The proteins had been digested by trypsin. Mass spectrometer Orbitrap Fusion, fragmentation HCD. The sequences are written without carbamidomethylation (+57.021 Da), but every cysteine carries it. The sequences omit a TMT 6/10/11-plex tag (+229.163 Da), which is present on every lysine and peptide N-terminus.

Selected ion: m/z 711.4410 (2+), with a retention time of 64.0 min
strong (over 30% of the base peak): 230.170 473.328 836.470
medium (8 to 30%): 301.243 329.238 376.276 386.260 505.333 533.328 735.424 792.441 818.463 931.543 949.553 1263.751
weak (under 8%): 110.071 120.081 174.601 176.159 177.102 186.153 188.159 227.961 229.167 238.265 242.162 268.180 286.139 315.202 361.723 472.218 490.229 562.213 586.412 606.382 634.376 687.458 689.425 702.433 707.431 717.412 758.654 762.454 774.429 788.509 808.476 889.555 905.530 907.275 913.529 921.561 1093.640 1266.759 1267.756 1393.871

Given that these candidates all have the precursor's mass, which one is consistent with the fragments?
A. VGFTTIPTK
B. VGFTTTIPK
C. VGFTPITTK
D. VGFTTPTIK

Choose B, VGFTTTIPK. Matched b and y ions stand at 10 for A, 14 for B, 8 for C and 10 for D.

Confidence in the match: very high
Peak annotations: 120.08: imm F | 230.17: intact tag | 301.24: a1 | 329.24: b1 | 376.28: y1 | 386.26: b2 | 473.33: y2 | 505.33: a3 | 533.33: b3 | 586.41: y3 | 606.38: a4 | 634.38: b4 | 687.46: y4 | 702.43: p-H2O++ | 707.43: a5 | 717.41: b5-H2O | 735.42: b5 | 788.51: y5 | 808.48: a6 | 818.46: b6-H2O | 836.47: b6 | 889.56: y6 | 921.56: a7 | 931.54: b7-H2O | 949.55: b7 | 1093.64: y8